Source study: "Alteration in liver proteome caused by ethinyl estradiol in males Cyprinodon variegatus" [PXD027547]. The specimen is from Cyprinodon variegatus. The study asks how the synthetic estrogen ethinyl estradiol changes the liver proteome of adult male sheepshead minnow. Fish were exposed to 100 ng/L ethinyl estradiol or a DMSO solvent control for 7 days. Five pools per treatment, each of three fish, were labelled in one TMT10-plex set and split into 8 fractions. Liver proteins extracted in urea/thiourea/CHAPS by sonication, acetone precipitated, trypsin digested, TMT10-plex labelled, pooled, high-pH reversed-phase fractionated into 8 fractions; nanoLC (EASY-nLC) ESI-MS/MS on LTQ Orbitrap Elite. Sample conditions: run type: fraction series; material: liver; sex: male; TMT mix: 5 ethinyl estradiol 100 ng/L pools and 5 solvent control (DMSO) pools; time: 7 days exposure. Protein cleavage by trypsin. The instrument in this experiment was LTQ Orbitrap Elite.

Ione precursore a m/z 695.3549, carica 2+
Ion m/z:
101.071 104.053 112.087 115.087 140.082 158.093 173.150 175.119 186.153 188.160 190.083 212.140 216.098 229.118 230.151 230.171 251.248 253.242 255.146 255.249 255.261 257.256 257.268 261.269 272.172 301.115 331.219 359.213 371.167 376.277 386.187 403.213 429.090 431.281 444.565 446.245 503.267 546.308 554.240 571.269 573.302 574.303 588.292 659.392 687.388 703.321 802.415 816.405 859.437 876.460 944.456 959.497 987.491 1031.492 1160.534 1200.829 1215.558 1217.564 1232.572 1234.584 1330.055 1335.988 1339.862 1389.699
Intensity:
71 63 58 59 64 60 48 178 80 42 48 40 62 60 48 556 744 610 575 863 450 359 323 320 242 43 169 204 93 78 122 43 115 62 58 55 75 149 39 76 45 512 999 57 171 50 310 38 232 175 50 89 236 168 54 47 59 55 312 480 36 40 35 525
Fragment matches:
m/z 175.119: y1
m/z 272.172: y2
m/z 403.213: y3
m/z 588.292: y5
m/z 703.321: y6
m/z 816.405: y7
m/z 944.456: y9
m/z 1031.492: y10
m/z 359.213: b1
m/z 446.245: b2
m/z 503.267: b3
m/z 574.303: b4
m/z 687.388: b5
m/z 802.415: b6
m/z 859.437: b7
m/z 987.491: b8
m/z 158.093: y1-NH3
m/z 255.146: y2-NH3
m/z 386.187: y3-NH3
m/z 571.269: y5-NH3
m/z 331.219: a1
m/z 546.308: a4
m/z 659.392: a5
m/z 959.497: a8
m/z 1389.699: precursor
m/z 216.098: int. SGA
m/z 301.115: int. DGQ
m/z 101.071: imm(Q)
m/z 104.053: imm(M)
m/z 112.087: imm(R-NH3)
m/z 230.171: cleaved tag
Possible peptides:
* [TMT6plex]-ESGAIDGQMPR 99%
Formula: C54[13C]4H97N16[15N]O20S; Monoisotopic mass: 1388.6921 Da; Explained intensity: 51%; Observed mass: 1388.695 Da